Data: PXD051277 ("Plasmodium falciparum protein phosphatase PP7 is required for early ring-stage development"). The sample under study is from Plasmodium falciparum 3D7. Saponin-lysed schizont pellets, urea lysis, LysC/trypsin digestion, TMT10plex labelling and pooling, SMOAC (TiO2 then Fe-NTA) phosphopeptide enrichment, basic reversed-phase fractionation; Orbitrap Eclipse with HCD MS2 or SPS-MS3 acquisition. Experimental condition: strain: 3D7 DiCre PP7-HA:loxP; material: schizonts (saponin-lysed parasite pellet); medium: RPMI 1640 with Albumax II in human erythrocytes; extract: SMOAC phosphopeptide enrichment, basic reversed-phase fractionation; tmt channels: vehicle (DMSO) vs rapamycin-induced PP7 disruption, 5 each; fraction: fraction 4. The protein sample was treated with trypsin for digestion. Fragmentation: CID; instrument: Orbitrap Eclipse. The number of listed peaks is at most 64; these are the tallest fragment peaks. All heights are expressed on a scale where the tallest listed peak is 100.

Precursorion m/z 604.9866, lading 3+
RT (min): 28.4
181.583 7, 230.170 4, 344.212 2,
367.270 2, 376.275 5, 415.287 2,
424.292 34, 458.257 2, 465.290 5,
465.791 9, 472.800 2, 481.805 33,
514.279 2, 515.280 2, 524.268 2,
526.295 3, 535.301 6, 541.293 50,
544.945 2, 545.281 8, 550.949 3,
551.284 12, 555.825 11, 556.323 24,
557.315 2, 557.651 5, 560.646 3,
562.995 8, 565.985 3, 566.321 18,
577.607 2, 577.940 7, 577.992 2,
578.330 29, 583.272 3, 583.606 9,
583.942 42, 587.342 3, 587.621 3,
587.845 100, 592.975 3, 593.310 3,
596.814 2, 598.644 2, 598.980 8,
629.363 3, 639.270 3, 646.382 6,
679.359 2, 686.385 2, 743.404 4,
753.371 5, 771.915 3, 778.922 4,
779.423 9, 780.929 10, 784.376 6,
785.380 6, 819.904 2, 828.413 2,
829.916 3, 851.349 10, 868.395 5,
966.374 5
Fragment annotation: 376.28 is y1 +K(+229.16), 367.27 is y2++ +K(+229.16), 424.29 is y3++ +N, 481.81 is y4++ +D, 587.85 is y6++ +PD, 344.21 is b1 +(+229.16)-N, 458.26 is b2 +N, 639.27 is b3 +T(+79.97), 851.35 is b5 +PD, 966.37 is b6 +D, 472.80 is y4-H2O++, 629.36 is y7-H3PO4++, 686.39 is y8-H3PO4++, 541.29 is b3-H3PO4, 753.37 is b5-H3PO4, 868.40 is b6-H3PO4, 598.98 is parent-H2O+++, 230.17 is tag ion
Sequence: (+229.16)-NNT(+79.97)PDDNK(+229.16)K(+229.16) (99%)
PTMs: a TMT 6/10/11-plex tag on the N-terminus, phosphorylation on T3, a TMT 6/10/11-plex tag on K8 and a TMT 6/10/11-plex tag on K9
Molecular formula: C65[13C]12H129N17[15N]3O27P
Precursor error: -0.4 ppm
Protein: RNA-binding protein, putative (PF3D7_1110400, Q8IIQ7)
Residues: 678-686
Taxon: Plasmodium falciparum
Observed mass: 1811.938 Da